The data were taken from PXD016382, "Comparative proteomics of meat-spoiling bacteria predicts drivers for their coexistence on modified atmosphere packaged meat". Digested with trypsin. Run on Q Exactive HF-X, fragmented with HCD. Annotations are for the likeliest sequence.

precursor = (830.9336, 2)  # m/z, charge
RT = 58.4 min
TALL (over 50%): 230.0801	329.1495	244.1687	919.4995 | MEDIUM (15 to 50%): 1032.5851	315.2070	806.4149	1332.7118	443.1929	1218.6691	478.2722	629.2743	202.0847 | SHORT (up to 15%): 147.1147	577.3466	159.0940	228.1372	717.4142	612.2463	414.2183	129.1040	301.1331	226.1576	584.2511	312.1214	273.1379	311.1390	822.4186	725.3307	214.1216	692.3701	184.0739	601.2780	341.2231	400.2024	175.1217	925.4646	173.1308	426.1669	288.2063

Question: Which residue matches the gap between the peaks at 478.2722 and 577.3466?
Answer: Spacing 99.0744 -> valine (V), residue mass 99.0684.

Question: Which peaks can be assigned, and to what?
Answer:
y1 +K: 147.1147
y2 +P: 244.1687
y3 +A: 315.2070
y4 +Y: 478.2722
y5 +V: 577.3466
y6 +D: 692.3701
y7 +N: 806.4149
y8 +L: 919.4995
y9 +L: 1032.5851
y10 +W: 1218.6691
y11 +N: 1332.7118
b2 +ND: 230.0801
b3 +V: 329.1495
b4 +N: 443.1929
b5 +W: 629.2743
y1-H2O: 129.1040
y2-H2O: 226.1576
b3-H2O: 311.1390
b3-NH3: 312.1214
b4-NH3: 426.1669
b5-NH3: 612.2463
b6-NH3: 725.3307
a2: 202.0847
a5: 601.2780
parent-NH3(2+): 822.4186
int(VN): 214.1216
int(LN): 228.1372
int(NW-CO): 273.1379
int(NW): 301.1331
int(LLN): 341.2231
int(VNW): 400.2024
int(NWL): 414.2183
immonium W: 159.0940

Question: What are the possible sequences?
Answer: NDVNWLLNDVYAPK (99%)

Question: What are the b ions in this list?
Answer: b2, b3, b4 and b5.

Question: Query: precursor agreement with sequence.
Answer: Error in ppm: +16.2 (calculated m/z 830.9201).

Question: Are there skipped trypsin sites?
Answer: Missed sites: 0.